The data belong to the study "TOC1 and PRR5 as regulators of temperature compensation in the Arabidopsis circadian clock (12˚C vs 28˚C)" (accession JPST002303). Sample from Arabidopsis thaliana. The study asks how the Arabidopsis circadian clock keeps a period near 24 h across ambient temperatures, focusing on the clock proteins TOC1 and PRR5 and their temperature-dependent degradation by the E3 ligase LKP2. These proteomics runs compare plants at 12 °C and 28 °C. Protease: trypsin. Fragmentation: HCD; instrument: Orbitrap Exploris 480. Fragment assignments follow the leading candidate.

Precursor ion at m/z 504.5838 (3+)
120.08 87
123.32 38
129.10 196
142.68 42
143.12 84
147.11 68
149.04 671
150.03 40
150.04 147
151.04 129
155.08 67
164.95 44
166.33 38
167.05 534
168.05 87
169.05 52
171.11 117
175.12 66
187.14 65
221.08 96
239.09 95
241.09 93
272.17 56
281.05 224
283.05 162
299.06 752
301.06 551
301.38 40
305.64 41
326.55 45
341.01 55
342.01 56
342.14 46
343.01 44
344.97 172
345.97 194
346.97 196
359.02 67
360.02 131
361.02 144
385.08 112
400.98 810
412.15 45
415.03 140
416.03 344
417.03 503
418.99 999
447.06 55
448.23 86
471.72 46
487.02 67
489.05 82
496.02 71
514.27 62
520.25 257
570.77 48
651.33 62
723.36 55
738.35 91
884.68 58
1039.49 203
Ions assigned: 175.12: y1 +R, 272.17: y2 +P, 514.27: y4 +QN, 651.33: y5 +H, 738.35: y6 +S, 471.72: y8++ +GF, 1039.49: y9 +P, 520.25: y9++, 570.77: y10++ +T, 171.11: b2 +LG, 143.12: a2, 120.08: Imm-F
Candidate sequences:
1) LGNSTPGFSHQNPR (very likely)
Theoretical neutral mass: 1510.7277 Da
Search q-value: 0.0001
Stretches of unproven order: L1-G2, N3-S4, G7-F8, Q11-N12